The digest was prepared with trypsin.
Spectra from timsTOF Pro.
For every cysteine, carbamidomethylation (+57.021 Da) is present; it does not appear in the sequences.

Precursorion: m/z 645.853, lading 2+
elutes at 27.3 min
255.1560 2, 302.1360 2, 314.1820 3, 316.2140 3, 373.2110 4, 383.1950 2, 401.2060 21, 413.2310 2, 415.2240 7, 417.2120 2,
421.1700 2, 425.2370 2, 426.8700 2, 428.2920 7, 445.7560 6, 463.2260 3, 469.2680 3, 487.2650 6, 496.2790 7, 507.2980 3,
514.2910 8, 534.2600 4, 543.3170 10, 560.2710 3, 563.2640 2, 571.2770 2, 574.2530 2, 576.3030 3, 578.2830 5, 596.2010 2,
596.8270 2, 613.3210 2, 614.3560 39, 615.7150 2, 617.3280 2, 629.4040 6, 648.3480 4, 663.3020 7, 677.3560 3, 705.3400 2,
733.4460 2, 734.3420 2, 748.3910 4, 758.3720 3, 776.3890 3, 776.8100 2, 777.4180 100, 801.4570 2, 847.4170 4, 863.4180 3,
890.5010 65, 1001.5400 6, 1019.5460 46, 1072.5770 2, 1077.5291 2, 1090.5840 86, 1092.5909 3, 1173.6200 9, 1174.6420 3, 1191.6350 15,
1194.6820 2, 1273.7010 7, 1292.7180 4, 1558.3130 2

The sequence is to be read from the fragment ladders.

Neutral precursor mass: 1289.691 Da, from m/z 645.853 at charge 2+.

We read the y series from the C-terminus, starting from water plus a proton (19.018):
y 428.2920: +409.2742 = a stretch that the mass alone does not identify
y 543.3170: +115.0250 = D
y 614.3560: +71.0390 = A
y 777.4180: +163.0620 = Y
y 890.5010: +113.0830 = L/I
y 1019.5460: +129.0450 = E
y 1090.5840: +71.0380 = A
y 1191.6350: +101.0510 = T
Subtract the last y ion from the whole peptide (MH+): 99.06 = V

b ions read from the N-terminal end; the starting point is a proton (1.007):
b 401.2060: +400.1987 = a stretch that the mass alone does not identify
b 514.2910: +113.0850 = L/I
b 677.3560: +163.0650 = Y
b 748.3910: +71.0350 = A
b 863.4180: +115.0270 = D
Going from the last b ion to the whole peptide (MH+ minus water): 409.27 = a stretch that the mass alone does not identify

These singly charged ions give only part of the sequence: VTAELYAD[gap 409.2742]. L stands for leucine or isoleucine, which have the same mass.

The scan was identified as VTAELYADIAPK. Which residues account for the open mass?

409.2742 = IAPK (calculated 409.269)
Whole peptide: calculated 1289.687 Da, measured 1289.691.

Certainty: 0.99
Fragment annotation:
777.4180 y(7)
1090.5840 y(10)
890.5010 y(8)
1019.5460 y(9)
614.3560 y(6)
401.2060 b(4)
1191.6350 y(11)
543.3170 y(5)
1173.6200 y(11)-H2O
514.2910 b(5)
415.2240 TAEL internal
428.2920 y(4)
496.2790 b(5)-H2O
445.7560 y(8)++
1001.5400 y(9)-H2O
748.3910 b(7)
373.2110 a(4)
677.3560 b(6)
863.4180 b(8)
302.1360 TAE internal
1072.5770 y(10)-H2O
383.1950 b(4)-H2O